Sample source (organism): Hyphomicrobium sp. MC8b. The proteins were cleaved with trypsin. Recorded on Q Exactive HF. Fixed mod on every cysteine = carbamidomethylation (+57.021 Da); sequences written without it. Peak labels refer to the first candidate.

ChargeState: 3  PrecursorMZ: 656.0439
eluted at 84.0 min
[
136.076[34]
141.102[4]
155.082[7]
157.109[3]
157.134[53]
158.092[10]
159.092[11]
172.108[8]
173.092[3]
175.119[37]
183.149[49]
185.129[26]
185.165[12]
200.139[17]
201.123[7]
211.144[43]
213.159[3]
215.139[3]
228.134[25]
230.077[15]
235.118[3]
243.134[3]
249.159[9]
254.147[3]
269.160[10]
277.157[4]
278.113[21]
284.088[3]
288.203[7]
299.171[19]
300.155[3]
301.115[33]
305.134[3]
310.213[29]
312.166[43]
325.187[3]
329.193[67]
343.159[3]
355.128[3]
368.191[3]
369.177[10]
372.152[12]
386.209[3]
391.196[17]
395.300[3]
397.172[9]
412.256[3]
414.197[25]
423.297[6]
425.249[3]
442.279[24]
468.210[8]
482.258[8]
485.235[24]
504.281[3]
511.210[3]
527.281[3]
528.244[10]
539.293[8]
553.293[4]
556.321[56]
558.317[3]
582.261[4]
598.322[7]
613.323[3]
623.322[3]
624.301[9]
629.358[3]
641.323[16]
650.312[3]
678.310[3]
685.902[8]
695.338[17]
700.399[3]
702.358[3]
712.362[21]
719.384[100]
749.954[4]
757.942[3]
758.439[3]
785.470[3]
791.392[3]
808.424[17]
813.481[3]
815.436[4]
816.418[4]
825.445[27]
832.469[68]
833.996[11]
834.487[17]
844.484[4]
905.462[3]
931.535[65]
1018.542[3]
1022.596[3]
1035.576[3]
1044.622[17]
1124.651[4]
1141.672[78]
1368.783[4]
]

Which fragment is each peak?
ion	m/z
y1 +R	175.119
y3 +PG	329.193
y4 +I	442.279
y5 +N	556.321
y6 +Y	719.384
y7 +I	832.469
y8 +V	931.535
y9 +I	1044.622
y10 +P	1141.672
b2 +AI	185.129
b3 +N	299.171
b4 +D	414.197
b5 +A	485.235
b6 +I	598.322
b7 +N	712.362
b8 +I	825.445
b10 +PI	1035.576
y1-H2O	157.109
y1-NH3	158.092
y3-NH3	312.166
y4-NH3	425.249
y5-NH3	539.293
y6-NH3	702.358
y7-NH3	815.436
y10-NH3	1124.651
b4-NH3	397.172
b5-NH3	468.210
b7-NH3	695.338
b8-NH3	808.424
a2	157.134
internal PG	155.082
internal IP-CO	183.149
internal IV-CO	185.165
internal IN-CO	200.139
internal IP	211.144
internal IV	213.159
internal IN	228.134
internal ND	230.077
internal IY-CO	249.159
internal IY	277.157
internal YN	278.113
internal DAI	300.155
internal NDA	301.115
internal PIV	310.213
internal NIP	325.187
internal IND	343.159
internal IYN	391.196
internal AINI	412.256
internal IPIV	423.297
internal IYNI	504.281
internal PIVIYN	700.399
immonium Y	136.076

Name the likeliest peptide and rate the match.
AINDAINIPIVIYNIPGR
Confidence: near certain